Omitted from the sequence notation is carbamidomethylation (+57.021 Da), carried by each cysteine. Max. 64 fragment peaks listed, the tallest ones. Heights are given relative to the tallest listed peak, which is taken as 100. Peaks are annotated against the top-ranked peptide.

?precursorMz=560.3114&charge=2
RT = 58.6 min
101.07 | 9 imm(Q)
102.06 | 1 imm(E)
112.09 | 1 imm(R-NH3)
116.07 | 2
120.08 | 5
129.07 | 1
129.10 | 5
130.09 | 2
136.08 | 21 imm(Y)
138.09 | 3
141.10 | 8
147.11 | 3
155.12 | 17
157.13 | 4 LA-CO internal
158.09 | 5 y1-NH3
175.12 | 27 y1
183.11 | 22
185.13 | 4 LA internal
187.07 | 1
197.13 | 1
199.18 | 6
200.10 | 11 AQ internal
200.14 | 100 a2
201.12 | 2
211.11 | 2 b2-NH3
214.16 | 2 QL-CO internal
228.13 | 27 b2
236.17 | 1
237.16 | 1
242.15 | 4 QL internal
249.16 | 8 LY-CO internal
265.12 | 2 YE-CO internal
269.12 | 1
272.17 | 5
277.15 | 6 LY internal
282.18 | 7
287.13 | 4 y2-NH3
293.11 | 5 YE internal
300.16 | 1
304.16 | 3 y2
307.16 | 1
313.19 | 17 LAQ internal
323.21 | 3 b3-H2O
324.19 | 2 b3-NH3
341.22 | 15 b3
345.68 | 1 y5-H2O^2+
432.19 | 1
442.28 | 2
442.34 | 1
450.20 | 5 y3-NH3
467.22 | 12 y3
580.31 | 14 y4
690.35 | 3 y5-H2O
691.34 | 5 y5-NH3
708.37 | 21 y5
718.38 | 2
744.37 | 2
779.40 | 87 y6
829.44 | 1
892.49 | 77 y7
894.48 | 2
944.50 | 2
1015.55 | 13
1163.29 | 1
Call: NLLAQLYER
Conf.: 99%
Also possible: none close
Modified residues: none
Formula: C50H82N14O15
Backbone bonds with an ion: 7 of 8
Observed mass: 1118.608 Da
Residues whose order the peaks leave open: N1-L2

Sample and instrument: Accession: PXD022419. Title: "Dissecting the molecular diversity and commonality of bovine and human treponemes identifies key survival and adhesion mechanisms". Conditions of this sample: material: cell pellet. Peptides were produced with trypsin as the protease. The data come from Q Exactive.